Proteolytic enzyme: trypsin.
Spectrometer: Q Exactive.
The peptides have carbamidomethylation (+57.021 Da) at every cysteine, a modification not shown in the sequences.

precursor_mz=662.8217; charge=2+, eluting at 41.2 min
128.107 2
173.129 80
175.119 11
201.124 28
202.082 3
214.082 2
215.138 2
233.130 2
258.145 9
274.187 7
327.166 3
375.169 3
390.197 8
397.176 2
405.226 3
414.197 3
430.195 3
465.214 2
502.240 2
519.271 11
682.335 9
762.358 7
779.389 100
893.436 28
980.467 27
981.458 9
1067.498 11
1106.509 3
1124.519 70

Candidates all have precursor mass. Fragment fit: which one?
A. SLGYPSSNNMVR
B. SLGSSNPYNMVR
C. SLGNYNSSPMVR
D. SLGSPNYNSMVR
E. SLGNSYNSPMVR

(B)

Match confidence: near certain, 99%
Fragment annotation: y1 = 175.12 | y2 = 274.19 | y3 = 405.23 | y4 = 519.27 | y5 = 682.34 | y6 = 779.39 | y6^2 = 390.20 | y7 = 893.44 | y8 = 980.47 | y9 = 1067.50 | y10 = 1124.52 | b2 = 201.12 | b3 = 258.15 | y4-NH3 = 502.24 | y6-NH3 = 762.36 | y10-H2O = 1106.51 | b4-H2O = 327.17 | b5-H2O = 414.20 | a2 = 173.13 | int. SN = 202.08 | int. NPY = 375.17